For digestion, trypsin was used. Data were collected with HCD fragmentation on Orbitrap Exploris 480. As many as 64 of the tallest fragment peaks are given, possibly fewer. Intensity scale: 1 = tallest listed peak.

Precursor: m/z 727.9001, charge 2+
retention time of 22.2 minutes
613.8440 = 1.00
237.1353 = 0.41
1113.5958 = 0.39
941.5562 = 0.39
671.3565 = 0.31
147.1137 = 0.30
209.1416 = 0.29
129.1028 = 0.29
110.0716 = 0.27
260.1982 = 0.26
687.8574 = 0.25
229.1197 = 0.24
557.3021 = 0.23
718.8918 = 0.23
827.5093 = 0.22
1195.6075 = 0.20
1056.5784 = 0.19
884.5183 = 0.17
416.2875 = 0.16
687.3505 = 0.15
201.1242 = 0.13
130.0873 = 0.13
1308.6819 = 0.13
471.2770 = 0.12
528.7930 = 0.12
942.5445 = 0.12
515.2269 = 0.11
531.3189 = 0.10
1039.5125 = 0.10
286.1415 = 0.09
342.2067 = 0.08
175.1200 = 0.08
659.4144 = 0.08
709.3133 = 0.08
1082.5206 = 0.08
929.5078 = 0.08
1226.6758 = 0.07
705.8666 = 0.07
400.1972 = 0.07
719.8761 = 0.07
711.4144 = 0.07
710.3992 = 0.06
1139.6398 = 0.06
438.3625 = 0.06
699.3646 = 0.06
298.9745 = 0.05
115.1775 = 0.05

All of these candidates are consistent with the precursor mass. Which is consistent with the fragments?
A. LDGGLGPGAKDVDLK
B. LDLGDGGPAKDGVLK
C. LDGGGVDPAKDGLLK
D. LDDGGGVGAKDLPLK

B, sequence LDLGDGGPAKDGVLK.

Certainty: 0.99
Peak labels: 129.1028: y1-H2O, 130.0873: y1-NH3, 147.1137: y1, 201.1242: a2, 229.1197: b2, 260.1982: y2, 286.1415: internal DLG, 342.2067: b3, 416.2875: y4, 471.2770: y10++, 528.7930: y11++, 531.3189: y5, 557.3021: y12++, 613.8440: y13++, 659.4144: y6, 671.3565: y14++, 718.8918: prec-H2O++, 827.5093: y8, 884.5183: y9, 941.5562: y10, 1039.5125: b11, 1056.5784: y11, 1113.5958: y12, 1195.6075: b13, 1226.6758: y13, 1308.6819: b14